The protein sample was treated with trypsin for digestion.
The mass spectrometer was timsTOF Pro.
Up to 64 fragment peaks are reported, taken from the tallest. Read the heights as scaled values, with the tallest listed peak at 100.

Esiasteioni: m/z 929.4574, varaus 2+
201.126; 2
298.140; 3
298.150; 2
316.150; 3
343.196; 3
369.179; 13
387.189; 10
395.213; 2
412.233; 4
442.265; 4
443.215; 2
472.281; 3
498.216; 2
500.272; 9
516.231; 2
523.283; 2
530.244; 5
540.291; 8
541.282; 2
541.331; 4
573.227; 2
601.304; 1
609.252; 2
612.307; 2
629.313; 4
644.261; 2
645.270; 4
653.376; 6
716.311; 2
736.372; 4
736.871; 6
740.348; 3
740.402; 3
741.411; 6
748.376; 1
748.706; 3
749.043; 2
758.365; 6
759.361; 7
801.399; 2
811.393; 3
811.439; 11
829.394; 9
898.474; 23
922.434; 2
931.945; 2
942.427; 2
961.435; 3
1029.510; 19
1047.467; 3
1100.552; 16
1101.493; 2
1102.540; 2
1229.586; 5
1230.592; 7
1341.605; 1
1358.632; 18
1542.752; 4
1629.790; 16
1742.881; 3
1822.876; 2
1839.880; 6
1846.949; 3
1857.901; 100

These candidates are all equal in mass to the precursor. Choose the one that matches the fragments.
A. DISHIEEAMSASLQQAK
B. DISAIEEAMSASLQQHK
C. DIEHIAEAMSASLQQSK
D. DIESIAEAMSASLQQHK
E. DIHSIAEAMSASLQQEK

The answer is B. Matches (b and y ions) = 4 for A, 21 for B, 2 for C, 15 for D and 2 for E.

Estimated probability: 99%
Labelled peaks: 201.126 a2 | 298.140 b3-H2O | 316.150 b3 | 369.179 b4-H2O | 387.189 b4 | 412.233 y3 | 443.215 AIEE internal | 500.272 b5 | 540.291 y4 | 629.313 b6 | 653.376 y5 | 736.372 y13++ | 736.871 y13++ M+1 | 740.348 b7-H2O | 740.402 y6 | 758.365 b7 | 801.399 a8 | 811.393 b8-H2O | 811.439 y7 | 829.394 b8 | 898.474 y8 | 942.427 b9-H2O | 1029.510 y9 | 1047.467 b10 | 1100.552 y10 | 1229.586 y11 | 1230.592 y11 M+1 | 1341.605 y12-NH3 | 1358.632 y12 | 1542.752 y14 | 1629.790 y15 | 1742.881 y16 | 1857.901 parent